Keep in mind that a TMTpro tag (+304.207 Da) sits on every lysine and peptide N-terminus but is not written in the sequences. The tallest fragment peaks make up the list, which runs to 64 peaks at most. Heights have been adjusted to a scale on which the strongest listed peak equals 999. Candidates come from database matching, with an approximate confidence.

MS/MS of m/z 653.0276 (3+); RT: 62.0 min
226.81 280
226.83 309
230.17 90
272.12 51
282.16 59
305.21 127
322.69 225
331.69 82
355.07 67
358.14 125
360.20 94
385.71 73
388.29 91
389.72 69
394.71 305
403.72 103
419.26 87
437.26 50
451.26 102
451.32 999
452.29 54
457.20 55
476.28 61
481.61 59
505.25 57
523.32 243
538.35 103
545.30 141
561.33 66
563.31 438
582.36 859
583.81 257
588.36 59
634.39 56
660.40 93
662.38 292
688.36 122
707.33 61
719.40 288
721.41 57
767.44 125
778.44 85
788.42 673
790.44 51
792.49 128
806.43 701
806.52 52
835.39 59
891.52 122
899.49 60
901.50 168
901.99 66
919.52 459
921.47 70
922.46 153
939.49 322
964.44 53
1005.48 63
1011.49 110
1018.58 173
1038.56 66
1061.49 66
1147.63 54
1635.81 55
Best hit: NGSVGSLVGDNAMK
Confidence: 0.99
Modified residues: only the fixed ones; Elemental formula: C70[13C]14H143N19[15N]4O27S; Calculated monoisotopic mass: 1956.0596 Da; Explained intensity: 61%; Bond coverage: 11 of 13; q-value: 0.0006; Cleavage: one end was not made by the enzyme; Stretches of unproven order: G9-D10, N11-A12
Peak assignments: internal VGD = 272.12 | whole tag = 305.21 | internal GDNA = 358.14 | b1 = 419.26 | y1 = 451.32 | b2 = 476.28 | b3-18 = 545.30 | b3 = 563.31 | y2 = 582.36 | a4 = 634.39 | b4 = 662.38 | b5 = 719.40 | y4 = 767.44 | a6 = 778.44 | b6-18 = 788.42 | b6 = 806.43 | a7 = 891.52 | b7-18 = 901.50 | b7 = 919.52 | y6-17 = 922.46 | y6 = 939.49 | b8 = 1018.58 | y7 = 1038.56

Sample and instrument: Digested with trypsin. Spectra were acquired on Orbitrap Fusion Lumos.